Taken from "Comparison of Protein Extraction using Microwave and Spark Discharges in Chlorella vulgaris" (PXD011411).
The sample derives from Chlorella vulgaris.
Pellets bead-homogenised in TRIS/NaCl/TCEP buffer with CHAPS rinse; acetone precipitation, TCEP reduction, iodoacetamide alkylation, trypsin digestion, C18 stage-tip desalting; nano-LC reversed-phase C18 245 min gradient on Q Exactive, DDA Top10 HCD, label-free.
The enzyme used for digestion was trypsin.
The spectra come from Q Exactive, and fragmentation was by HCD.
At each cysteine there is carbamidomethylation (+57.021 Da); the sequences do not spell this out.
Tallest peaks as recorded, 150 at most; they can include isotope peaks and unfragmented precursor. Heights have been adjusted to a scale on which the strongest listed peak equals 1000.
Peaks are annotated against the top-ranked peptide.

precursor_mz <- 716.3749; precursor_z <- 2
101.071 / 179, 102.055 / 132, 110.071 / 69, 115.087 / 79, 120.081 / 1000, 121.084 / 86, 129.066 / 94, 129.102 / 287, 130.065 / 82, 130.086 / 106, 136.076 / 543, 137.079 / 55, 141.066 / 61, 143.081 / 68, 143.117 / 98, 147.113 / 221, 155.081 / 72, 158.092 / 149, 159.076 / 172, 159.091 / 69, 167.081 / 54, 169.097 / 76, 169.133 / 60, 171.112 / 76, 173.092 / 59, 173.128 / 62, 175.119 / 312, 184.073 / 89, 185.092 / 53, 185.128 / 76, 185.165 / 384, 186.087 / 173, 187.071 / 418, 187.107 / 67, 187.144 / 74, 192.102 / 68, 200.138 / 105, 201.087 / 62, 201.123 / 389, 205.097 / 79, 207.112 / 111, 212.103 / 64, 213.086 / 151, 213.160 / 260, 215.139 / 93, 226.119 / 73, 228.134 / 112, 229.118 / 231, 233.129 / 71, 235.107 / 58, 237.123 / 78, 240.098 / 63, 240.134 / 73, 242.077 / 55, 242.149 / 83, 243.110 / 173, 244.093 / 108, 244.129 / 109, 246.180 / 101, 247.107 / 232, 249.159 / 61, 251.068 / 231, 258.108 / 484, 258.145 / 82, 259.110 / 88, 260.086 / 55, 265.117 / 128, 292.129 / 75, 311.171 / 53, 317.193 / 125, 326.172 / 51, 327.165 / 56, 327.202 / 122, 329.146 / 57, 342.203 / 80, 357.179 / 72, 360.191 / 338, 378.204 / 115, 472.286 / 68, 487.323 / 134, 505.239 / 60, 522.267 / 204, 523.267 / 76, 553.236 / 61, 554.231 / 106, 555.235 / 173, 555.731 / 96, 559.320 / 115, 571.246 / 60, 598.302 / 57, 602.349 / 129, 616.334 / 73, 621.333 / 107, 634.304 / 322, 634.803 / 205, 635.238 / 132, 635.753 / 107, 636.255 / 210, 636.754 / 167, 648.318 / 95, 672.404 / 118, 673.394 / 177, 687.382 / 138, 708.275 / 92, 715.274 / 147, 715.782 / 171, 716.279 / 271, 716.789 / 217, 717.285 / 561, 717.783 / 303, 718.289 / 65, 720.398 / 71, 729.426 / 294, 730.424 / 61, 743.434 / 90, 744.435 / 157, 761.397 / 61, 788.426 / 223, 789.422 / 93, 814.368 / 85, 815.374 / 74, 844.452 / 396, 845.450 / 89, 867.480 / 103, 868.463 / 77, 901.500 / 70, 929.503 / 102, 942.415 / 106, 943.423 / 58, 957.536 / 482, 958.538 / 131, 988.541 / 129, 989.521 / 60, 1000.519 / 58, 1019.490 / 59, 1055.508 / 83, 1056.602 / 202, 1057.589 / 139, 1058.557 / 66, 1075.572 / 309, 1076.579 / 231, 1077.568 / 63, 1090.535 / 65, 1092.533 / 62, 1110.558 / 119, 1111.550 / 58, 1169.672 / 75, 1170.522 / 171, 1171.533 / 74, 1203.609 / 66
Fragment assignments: 175.119 (y1 +R), 317.193 (y3 +AA), 616.334 (y6 +ALD), 687.382 (y7 +A), 788.426 (y8 +T), 988.541 (y10 +SL), 1075.572 (y11 +S), 187.071 (b2 +DA), 258.108 (b3 +A), 357.179 (b4 +V), 158.092 (y1-NH3), 240.098 (b3-H2O), 159.076 (a2), 259.110 (b3 isotope), 1076.579 (y11 isotope)
Assignment: DAAVSSLTAALDAAR, probability 99%
Modifications: none
Molecular formula: C59H102N18O23
Theoretical neutral mass: 1430.7365 Da
Precursor mass error: -0.9 ppm
Bonds covered: 9 of 14
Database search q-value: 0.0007
From protein: Uncharacterized protein (D9Q98_008034, A0A9D4THZ1)
Position in protein: 77-91
Measured neutral mass: 1430.735 Da